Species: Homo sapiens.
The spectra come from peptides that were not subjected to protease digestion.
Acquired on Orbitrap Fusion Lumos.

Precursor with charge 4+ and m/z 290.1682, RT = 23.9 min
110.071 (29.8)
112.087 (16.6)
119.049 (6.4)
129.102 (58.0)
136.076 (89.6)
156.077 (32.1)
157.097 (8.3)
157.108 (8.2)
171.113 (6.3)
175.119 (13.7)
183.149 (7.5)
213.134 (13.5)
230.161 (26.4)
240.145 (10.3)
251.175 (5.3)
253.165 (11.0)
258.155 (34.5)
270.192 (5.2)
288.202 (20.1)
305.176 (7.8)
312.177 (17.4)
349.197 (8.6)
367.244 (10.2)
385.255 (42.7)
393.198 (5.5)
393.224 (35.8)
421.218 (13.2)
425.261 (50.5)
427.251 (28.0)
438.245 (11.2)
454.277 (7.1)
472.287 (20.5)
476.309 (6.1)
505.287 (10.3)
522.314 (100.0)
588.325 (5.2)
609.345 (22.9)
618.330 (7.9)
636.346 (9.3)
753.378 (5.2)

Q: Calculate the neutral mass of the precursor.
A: 1156.644 Da; that is (m/z − 1.00728) times 4.

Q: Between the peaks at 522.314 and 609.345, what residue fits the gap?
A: The gap is 87.031, which matches serine (S), residue mass 87.032.

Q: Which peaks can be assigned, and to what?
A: y1 156.077; y2 312.177; y3 425.261; y3++ 213.134; y4 522.314; y5 609.345; y5++ 305.176; b2 258.155; b3 421.218; b5 636.346; y4-NH3 505.287; b2-H2O 240.145; b5-H2O 618.330; a2 230.161; a3 393.224; int LR 270.192; int PLR 367.244; int SPLR 454.277; immonium H 110.071; immonium R-NH3 112.087; immonium Y 136.076

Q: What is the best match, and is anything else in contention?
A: RTYKSPLRH (99%)

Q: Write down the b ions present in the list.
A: b2, b3 and b5.